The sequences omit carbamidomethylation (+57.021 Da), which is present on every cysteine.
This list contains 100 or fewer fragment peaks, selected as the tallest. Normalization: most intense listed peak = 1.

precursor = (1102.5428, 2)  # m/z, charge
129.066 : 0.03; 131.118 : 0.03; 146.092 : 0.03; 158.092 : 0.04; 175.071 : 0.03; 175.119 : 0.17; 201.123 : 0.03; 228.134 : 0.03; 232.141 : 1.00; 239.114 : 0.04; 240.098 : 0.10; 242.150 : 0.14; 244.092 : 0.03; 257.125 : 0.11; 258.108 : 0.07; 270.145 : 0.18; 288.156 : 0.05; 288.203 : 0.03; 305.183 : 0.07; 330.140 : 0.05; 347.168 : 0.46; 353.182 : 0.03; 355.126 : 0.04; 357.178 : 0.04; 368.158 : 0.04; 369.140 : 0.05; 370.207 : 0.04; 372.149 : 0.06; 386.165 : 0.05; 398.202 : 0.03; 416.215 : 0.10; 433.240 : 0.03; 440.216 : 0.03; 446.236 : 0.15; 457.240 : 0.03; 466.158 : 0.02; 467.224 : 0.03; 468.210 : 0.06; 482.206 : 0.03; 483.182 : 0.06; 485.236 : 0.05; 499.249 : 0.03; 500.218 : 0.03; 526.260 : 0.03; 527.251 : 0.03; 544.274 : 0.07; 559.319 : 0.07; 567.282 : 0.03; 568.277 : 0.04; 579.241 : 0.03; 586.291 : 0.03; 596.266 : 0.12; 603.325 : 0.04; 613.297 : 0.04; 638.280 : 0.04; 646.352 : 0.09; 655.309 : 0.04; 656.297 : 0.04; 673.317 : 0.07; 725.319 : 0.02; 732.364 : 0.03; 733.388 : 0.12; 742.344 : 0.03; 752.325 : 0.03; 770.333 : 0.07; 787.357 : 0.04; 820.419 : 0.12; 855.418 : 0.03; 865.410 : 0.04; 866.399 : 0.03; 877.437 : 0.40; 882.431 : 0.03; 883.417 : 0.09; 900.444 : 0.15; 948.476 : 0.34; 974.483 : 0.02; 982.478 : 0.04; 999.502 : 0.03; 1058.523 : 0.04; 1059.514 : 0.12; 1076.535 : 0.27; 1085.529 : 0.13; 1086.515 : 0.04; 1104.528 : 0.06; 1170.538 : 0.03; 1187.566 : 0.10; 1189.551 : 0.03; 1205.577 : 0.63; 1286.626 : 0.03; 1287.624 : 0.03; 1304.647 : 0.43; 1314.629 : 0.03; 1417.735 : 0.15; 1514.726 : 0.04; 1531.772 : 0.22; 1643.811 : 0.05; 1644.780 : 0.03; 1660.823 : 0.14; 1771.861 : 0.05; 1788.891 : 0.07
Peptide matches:
#1 SSLQQENLVEQAGSSSLVN(+0.98)GR [99%]
Monoisotopic mass: 2203.0717 Da | Share of listed intensity explained: 80% | Protein match: MICAL-like protein 1 (MICALL1, Q8N3F8) | Protein's organism: Homo sapiens | Precursor neutral mass: 2203.071 Da | Order not shown by the fragments: none
Ion assignments: 129.07 is int. AG, 158.09 is y1-17, 175.07 is b2, 175.12 is y1, 201.12 is int. SL, 228.13 is int. NL, 232.14 is y2, 240.10 is int. QE-18, 242.15 is int. LQ, 244.09 is int. EN, 257.13 is int. QQ, 258.11 is int. QE, 270.15 is b3-18, 288.16 is b3, 330.14 is y3-17, 347.17 is y3, 357.18 is int. ENL, 368.16 is int. QQE-18, 370.21 is int. LQQ, 372.15 is int. QEN, 386.17 is int. QQE, 398.20 is b4-18, 416.22 is b4, 446.24 is y4, 457.24 is int. SLQQ, 485.24 is int. QENL, 499.25 is int. LQQE, 526.26 is b5-18, 527.25 is b5-17, 544.27 is b5, 559.32 is y5, 646.35 is y6, 655.31 is b6-18, 673.32 is b6, 733.39 is y7, 770.33 is b7-17, 787.36 is b7, 820.42 is y8, 877.44 is y9, 882.43 is b8-18, 883.42 is b8-17, 900.44 is b8, 948.48 is y10, 982.48 is b9-17, 1058.52 is y11-18, 1059.51 is y11-17, 1076.54 is y11, 1187.57 is y12-18, 1205.58 is y12, 1286.63 is y13-18, 1287.62 is y13-17, 1304.65 is y13, 1417.74 is y14, 1531.77 is y15, 1660.82 is y16, 1771.86 is y17-17

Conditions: Sampled organism(s): Homo sapiens. Conditions of this sample: strain: U2OS; material: cells; genotype: TMEM55B wild type-GFP expression (adenovirus); treatment: sodium arsenite; dose: 300 µM; time: 2 h; extract: GFP pull-down, gel band, chymotrypsin digest. Precursors were fragmented using HCD; instrument: Orbitrap Fusion Lumos.